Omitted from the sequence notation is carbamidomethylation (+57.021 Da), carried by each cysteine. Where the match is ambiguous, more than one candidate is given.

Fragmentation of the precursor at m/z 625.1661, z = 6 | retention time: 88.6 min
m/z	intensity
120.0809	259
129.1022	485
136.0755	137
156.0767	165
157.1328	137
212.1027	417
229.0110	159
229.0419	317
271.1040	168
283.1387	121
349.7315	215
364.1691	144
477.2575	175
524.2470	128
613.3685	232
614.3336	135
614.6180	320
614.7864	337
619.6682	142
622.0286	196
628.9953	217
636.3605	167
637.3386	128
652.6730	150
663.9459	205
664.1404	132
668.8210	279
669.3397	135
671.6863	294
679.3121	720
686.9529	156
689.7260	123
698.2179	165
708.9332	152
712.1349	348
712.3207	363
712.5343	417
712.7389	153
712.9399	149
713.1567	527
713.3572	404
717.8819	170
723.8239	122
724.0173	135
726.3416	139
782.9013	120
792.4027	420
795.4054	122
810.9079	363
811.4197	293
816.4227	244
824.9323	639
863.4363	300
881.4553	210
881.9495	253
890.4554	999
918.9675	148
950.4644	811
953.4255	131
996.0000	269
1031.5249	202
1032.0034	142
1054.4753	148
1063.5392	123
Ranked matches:
1. KKMGDHLTNLHRLGGPEAGLGEYLFERLTLKHD | fairly confident
Modified residues: none
Calculated mass: 3744.9522 Da
Matched intensity: 24%
Backbone bonds with an ion: 10 of 32
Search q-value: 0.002
Source protein: Ferritin light chain (FTL, P02792)
Location: 143-175
Taxon: Homo sapiens
Residues whose order the peaks leave open: M3-P16, G21-E22, F25-K31, H32-D33
Assigned peaks:
120.0809	259	imm. F
129.1022	485	b2^2+
136.0755	137	imm. Y
156.0767	165	n/a
157.1328	137	n/a
212.1027	417	internal GGP
229.0110	159	n/a
229.0419	317	n/a
271.1040	168	y2
283.1387	121	n/a
349.7315	215	n/a
364.1691	144	n/a
477.2575	175	n/a
524.2470	128	n/a
613.3685	232	n/a
614.3336	135	n/a
614.6180	320	n/a
614.7864	337	n/a
619.6682	142	n/a
622.0286	196	n/a
628.9953	217	b17^3+
636.3605	167	y10^2+
637.3386	128	n/a
652.6730	150	b18^3+
663.9459	205	n/a
664.1404	132	n/a
668.8210	279	n/a
669.3397	135	n/a
671.6863	294	b19^3+
679.3121	720	n/a
686.9529	156	n/a
689.7260	123	n/a
698.2179	165	n/a
708.9332	152	n/a
712.1349	348	n/a
712.3207	363	n/a
712.5343	417	n/a
712.7389	153	n/a
712.9399	149	n/a
713.1567	527	n/a
713.3572	404	n/a
717.8819	170	y11^2+
723.8239	122	n/a
724.0173	135	n/a
726.3416	139	n/a
782.9013	120	n/a
792.4027	420	b7-H2O
795.4054	122	n/a
810.9079	363	y13^2+
811.4197	293	n/a
816.4227	244	n/a
824.9323	639	n/a
863.4363	300	b24^3+
881.4553	210	n/a
881.9495	253	n/a
890.4554	999	n/a
918.9675	148	n/a
950.4644	811	n/a
953.4255	131	n/a
996.0000	269	y17^2+
1031.5249	202	n/a
1032.0034	142	n/a
1054.4753	148	n/a
1063.5392	123	b20^2+

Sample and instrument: Source organism: Homo sapiens. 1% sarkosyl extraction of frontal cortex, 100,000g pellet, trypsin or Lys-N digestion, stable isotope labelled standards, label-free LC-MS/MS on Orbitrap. Proteins were subjected to digestion with Lys-N. For these measurements the instrument was Orbitrap Eclipse and fragmentation was done by HCD.